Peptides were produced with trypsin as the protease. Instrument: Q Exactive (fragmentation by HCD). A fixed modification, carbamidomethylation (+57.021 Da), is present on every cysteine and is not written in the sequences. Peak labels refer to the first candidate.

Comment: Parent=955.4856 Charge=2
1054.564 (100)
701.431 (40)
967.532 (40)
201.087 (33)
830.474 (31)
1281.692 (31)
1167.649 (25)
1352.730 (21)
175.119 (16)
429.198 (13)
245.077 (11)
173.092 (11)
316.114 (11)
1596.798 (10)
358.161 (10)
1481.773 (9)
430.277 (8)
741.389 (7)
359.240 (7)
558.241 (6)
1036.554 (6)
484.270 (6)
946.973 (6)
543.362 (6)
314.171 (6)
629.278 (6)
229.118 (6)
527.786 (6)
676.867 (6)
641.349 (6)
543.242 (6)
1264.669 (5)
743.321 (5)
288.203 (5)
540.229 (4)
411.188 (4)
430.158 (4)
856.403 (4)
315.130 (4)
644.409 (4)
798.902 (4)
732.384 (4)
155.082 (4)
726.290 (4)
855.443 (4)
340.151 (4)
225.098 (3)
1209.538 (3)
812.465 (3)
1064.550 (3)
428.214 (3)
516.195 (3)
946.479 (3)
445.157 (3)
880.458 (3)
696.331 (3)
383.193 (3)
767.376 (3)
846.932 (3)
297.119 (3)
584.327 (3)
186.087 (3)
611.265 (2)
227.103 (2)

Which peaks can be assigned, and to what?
{"175.119": "y1", "288.203": "y2", "359.240": "y3", "430.277": "y4", "543.362": "y5", "644.409": "y6", "701.431": "y7", "830.474": "y8", "967.532": "y9", "484.270": "y9++", "1596.798": "y15", "798.902": "y15++", "855.443": "y16++", "201.087": "b2", "314.171": "b3", "1209.538": "b11", "812.465": "y8-H2O", "846.932": "y16-NH3++", "173.092": "a2", "946.479": "p-H2O++", "946.973": "p-NH3++"}

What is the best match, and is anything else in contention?
1. AELEESNIGHEGTLAALR, probability 98%

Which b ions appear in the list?
b2, b3 and b11.

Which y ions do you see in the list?
y1, y2, y3, y4, y5, y6, y7, y8, y9, y15 and y16.